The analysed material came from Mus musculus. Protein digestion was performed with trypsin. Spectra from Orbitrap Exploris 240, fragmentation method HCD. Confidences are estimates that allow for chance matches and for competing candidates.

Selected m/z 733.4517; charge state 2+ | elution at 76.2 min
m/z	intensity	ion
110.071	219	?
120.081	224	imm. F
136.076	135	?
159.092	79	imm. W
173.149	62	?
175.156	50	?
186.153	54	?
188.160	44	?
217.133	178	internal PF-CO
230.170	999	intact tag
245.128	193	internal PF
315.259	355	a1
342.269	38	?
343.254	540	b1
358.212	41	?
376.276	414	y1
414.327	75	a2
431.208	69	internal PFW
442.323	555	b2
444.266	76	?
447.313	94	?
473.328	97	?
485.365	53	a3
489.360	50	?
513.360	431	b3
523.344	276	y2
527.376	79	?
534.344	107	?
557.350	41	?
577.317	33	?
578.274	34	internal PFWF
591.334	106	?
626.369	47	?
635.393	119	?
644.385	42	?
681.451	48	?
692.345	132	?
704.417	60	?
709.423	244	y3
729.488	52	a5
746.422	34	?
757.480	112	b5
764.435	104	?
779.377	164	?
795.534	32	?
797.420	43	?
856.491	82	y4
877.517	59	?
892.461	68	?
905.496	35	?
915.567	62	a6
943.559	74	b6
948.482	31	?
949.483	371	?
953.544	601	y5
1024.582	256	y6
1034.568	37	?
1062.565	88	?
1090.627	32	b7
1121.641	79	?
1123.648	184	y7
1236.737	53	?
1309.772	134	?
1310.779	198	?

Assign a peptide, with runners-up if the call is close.
[TMT6plex]-IVAPFWFK[TMT6plex] (prob. 99%)

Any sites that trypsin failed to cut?
No missed sites.

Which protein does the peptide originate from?
Enoyl-CoA delta isomerase 1, mitochondrial (Eci1, P42125), residues 170 to 177.

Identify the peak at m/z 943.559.
m/z 943.559 is due to b6, that is, the first 6 residues (IVAPFW), charge 1+.

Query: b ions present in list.
b1, b2, b3, b5, b6 and b7.